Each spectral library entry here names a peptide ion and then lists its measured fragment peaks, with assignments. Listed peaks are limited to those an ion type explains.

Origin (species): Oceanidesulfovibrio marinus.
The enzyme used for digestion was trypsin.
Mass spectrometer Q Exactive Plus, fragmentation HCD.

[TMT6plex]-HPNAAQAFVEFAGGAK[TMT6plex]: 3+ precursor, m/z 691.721
```text
- 101.071 (4) <imm Q>
- 102.055 (3) <imm E>
- 120.081 (24) <imm F>
- 191.117 (3) <internal AF-CO>
- 219.113 (4) <internal AF>
- 219.149 (3) <internal FV-CO>
- 229.118 (5) <internal VE>
- 230.170 (17) <intact tag>
- 247.144 (3) <internal FV>
- 325.184 (8) <b4 2+>
- 360.703 (7) <b5 2+>
- 367.228 (10) <b1>
- 376.186 (3) <internal FVE>
- 376.275 (28) <y1>
- 424.732 (50) <b6 2+>
- 447.312 (10) <y2>
- 451.738 (3) <b7-NH3 2+>
- 460.250 (100) <b7 2+>
- 504.334 (22) <y3>
- 533.785 (37) <b8 2+>
- 544.327 (4) <y4-NH3>
- 561.355 (69) <y4>
- 583.319 (16) <b9 2+>
- 632.392 (29) <y5>
- 647.840 (19) <b10 2+>
- 649.357 (3) <b4>
- 720.399 (8) <b5>
- 779.461 (14) <y6>
- 848.458 (5) <b6>
- 908.504 (12) <y7>
- 919.495 (11) <b7>
- 1007.573 (4) <y8>
- 1066.562 (8) <b8>
- 1165.634 (3) <b9>
- 1294.676 (4) <b10>
```
P(correct): 90%

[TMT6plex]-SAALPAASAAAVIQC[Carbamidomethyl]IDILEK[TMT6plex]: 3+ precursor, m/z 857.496
```text
- 230.170 (76) <intact tag>
- 242.150 (13) <internal AAV>
- 376.275 (100) <y1>
- 505.318 (48) <y2>
- 572.361 (55) <b4>
- 618.402 (47) <y3>
- 731.480 (34) <y4>
- 740.457 (14) <b6>
- 811.495 (15) <b7>
- 846.517 (33) <y5>
- 959.601 (22) <y6>
- 1040.599 (13) <b10>
- 1111.633 (21) <b11>
- 1119.629 (30) <y7>
- 1210.704 (10) <b12>
- 1230.669 (10) <y8-NH3>
- 1247.690 (27) <y8>
- 1360.770 (17) <y9>
```
P(correct): 99%

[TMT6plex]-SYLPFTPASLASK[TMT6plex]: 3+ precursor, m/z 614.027
```text
- 120.081 (14) <imm F>
- 141.102 (19) <internal PA-CO>
- 169.097 (31) <internal PA>
- 173.128 (6) <internal SL-CO>
- 201.123 (6) <internal SL>
- 217.133 (4) <internal PF-CO>
- 230.170 (19) <intact tag>
- 238.118 (52) <internal PAS-H2O>
- 245.128 (4) <internal PF>
- 256.129 (30) <internal PAS>
- 270.144 (5) <internal TPA>
- 328.165 (10) <internal PFT-H2O>
- 346.176 (9) <internal PFT>
- 369.212 (6) <internal PASL>
- 376.275 (52) <y1>
- 442.773 (8) <y7-H2O 2+>
- 451.779 (13) <y7 2+>
- 463.307 (90) <y2>
- 480.265 (18) <b2>
- 516.334 (4) <y3-H2O>
- 534.344 (100) <y3>
- 565.353 (7) <a3>
- 593.349 (93) <b3>
- 647.428 (18) <y4>
- 734.460 (31) <y5>
- 805.496 (10) <y6>
- 809.476 (7) <a5>
- 837.470 (31) <b5>
- 902.550 (17) <y7>
- 910.525 (6) <a6>
- 920.508 (10) <b6-H2O>
- 938.518 (51) <b6>
- 1175.632 (6) <b9-H2O>
```
P(correct): 99%

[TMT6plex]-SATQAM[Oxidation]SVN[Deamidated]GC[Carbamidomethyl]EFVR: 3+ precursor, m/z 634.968
```text
- 101.071 (9) <imm Q>
- 175.119 (28) <y1>
- 217.064 (15) <internal M[Oxidation]S-H2O>
- 219.080 (7) <internal AM[Oxidation]>
- 230.170 (10) <intact tag>
- 235.075 (9) <internal M[Oxidation]S>
- 388.239 (9) <b2>
- 421.255 (12) <y3>
- 471.276 (10) <b3-H2O>
- 489.286 (18) <b3>
- 550.296 (6) <y4>
- 589.349 (7) <a4>
- 599.335 (5) <b4-H2O>
- 617.346 (62) <b4>
- 660.387 (5) <a5>
- 688.382 (66) <b5>
- 710.330 (9) <y5>
- 767.351 (34) <y6>
- 835.419 (7) <b6>
- 865.353 (9) <y7-NH3>
- 882.378 (100) <y7>
- 904.440 (10) <b7-H2O>
- 922.448 (7) <b7>
- 981.445 (16) <y8>
- 1068.477 (22) <y9>
```
P(correct): 99%